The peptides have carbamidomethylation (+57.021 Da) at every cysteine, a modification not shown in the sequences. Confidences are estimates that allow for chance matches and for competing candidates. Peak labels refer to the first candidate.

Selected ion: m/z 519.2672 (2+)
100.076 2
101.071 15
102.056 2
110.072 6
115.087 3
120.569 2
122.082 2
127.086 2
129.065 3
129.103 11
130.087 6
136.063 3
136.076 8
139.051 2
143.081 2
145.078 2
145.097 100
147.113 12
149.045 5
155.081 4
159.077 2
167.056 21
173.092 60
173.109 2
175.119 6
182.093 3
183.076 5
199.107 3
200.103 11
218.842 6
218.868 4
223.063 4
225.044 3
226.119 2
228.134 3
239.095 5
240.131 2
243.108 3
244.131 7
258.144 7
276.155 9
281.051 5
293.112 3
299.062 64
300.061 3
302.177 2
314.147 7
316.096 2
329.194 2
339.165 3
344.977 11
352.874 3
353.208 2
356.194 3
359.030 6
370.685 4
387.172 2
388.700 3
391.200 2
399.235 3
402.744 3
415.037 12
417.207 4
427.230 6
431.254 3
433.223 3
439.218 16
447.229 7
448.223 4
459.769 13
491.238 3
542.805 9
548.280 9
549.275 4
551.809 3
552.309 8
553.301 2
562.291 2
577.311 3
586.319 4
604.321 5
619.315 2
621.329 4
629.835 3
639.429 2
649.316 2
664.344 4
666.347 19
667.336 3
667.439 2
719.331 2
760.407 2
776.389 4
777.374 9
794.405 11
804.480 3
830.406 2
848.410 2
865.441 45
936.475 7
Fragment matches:
- immonium Q, 101.071
- immonium E, 102.056
- internal AA-CO, 115.087
- y1-H2O, 129.103
- y1-NH3, 130.087
- immonium Y, 136.076
- internal AA, 143.081
- a2, 145.097
- y1, 147.113
- b2-H2O, 155.081
- b2, 173.092
- internal AQ, 200.103
- b3-H2O, 226.119
- internal NL, 228.134
- internal QN, 243.108
- b3, 244.131
- y2-H2O, 258.144
- y2, 276.155
- internal YE, 293.112
- internal AQN, 314.147
- internal QNL, 356.194
- y6-H2O 2+, 388.700
- internal NLY, 391.200
- internal AQNL, 427.230
- y7 2+, 433.223
- y3, 439.218
- y5-NH3, 649.316
- y5, 666.347
- y6-H2O, 776.389
- y6-NH3, 777.374
- y6, 794.405
- y7-NH3, 848.410
- y7, 865.441
- y8, 936.475
Suggested sequence: TAAQNLYEK
Assignment confidence: confident, 99%
Formula: C45H72N12O16
Monoisotopic mass: 1036.5189 Da
Error: +0.9 ppm
Explained intensity: 55%
Cleavages seen: 7 of 8
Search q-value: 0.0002
Organism: Homo sapiens
Residues the ladder does not order: N5-L6

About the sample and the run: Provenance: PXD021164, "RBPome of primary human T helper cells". The sample material stems from Homo sapiens. The study maps RNA-binding proteins (the RBPome) of primary T helper cells by UV crosslinking followed by oligo-dT RNA interactome capture and orthogonal organic phase separation. This human RNA interactome capture subset compares UV-crosslinked with non-crosslinked CD4+ T cell blasts cultured under TH0 conditions from separate donors, plus one induced regulatory T cell sample. Recorded for this sample: material: induced regulatory CD4+ T cells; treatment: UV crosslinking; extract: oligo-dT RNA interactome capture eluate, RNase treated. Peptides were generated by digestion with trypsin. Instrument: Q Exactive HF; fragmentation: HCD.